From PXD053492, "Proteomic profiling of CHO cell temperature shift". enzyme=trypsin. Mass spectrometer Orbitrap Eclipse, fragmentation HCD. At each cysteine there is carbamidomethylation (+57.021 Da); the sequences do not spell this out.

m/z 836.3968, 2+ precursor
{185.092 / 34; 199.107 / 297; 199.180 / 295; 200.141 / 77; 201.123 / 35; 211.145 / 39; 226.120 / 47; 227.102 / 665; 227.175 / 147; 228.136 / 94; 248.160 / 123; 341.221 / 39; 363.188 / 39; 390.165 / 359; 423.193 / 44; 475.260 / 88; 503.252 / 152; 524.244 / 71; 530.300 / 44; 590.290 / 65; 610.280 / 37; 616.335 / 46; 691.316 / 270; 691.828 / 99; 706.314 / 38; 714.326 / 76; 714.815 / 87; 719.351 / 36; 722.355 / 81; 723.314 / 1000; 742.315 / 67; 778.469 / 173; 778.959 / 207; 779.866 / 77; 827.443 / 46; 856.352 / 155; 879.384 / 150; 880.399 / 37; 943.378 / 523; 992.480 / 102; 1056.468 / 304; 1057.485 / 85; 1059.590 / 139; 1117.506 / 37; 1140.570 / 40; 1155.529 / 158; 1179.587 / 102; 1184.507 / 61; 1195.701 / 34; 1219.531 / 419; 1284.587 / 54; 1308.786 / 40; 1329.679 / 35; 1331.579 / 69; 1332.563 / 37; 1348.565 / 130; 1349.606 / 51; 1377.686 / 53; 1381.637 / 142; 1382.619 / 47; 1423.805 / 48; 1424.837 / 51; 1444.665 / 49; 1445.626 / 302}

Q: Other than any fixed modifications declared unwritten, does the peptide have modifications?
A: Yes - dioxidation on W9 and oxidation on M11.

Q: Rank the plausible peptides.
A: ILPEYLSNW[Dioxidation]TM[Oxidation]EK
Estimated confidence: good
Next best: n/a

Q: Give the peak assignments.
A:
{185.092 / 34 unassigned; 199.107 / 297 int(PE-CO); 199.180 / 295 a2; 200.141 / 77 unassigned; 201.123 / 35 int(LS); 211.145 / 39 int(LP); 226.120 / 47 unassigned; 227.102 / 665 int(PE); 227.175 / 147 b2; 228.136 / 94 unassigned; 248.160 / 123 unassigned; 341.221 / 39 unassigned; 363.188 / 39 unassigned; 390.165 / 359 int(PEY); 423.193 / 44 y3; 475.260 / 88 unassigned; 503.252 / 152 int(LPEY); 524.244 / 71 y4; 530.300 / 44 unassigned; 590.290 / 65 unassigned; 610.280 / 37 y9(2+); 616.335 / 46 b5; 691.316 / 270 y11-CH4SO(2+); 691.828 / 99 unassigned; 706.314 / 38 unassigned; 714.326 / 76 unassigned; 714.815 / 87 y11-NH3(2+); 719.351 / 36 unassigned; 722.355 / 81 unassigned; 723.314 / 1000 y11(2+); 742.315 / 67 y5; 778.469 / 173 unassigned; 778.959 / 207 unassigned; 779.866 / 77 y12(2+); 827.443 / 46 unassigned; 856.352 / 155 y6; 879.384 / 150 y7-CH4SO; 880.399 / 37 unassigned; 943.378 / 523 y7; 992.480 / 102 unassigned; 1056.468 / 304 y8; 1057.485 / 85 unassigned; 1059.590 / 139 unassigned; 1117.506 / 37 unassigned; 1140.570 / 40 unassigned; 1155.529 / 158 y9-CH4SO; 1179.587 / 102 unassigned; 1184.507 / 61 unassigned; 1195.701 / 34 unassigned; 1219.531 / 419 y9; 1284.587 / 54 unassigned; 1308.786 / 40 unassigned; 1329.679 / 35 unassigned; 1331.579 / 69 unassigned; 1332.563 / 37 unassigned; 1348.565 / 130 y10; 1349.606 / 51 unassigned; 1377.686 / 53 unassigned; 1381.637 / 142 y11-CH4SO; 1382.619 / 47 unassigned; 1423.805 / 48 unassigned; 1424.837 / 51 unassigned; 1444.665 / 49 unassigned; 1445.626 / 302 y11}

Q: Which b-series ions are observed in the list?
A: b2 and b5.

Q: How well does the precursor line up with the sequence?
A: The computed m/z is 836.4004; the error is therefore -4.3 ppm.

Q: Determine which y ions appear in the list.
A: y3, y4, y5, y6, y7, y8, y9, y10, y11 and y12.

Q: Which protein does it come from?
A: Apoptosis-inducing factor 1, mitochondrial (H671_xg19977, A0A061HZ30), residues 363 to 375; number of other genes with the same peptide: 1.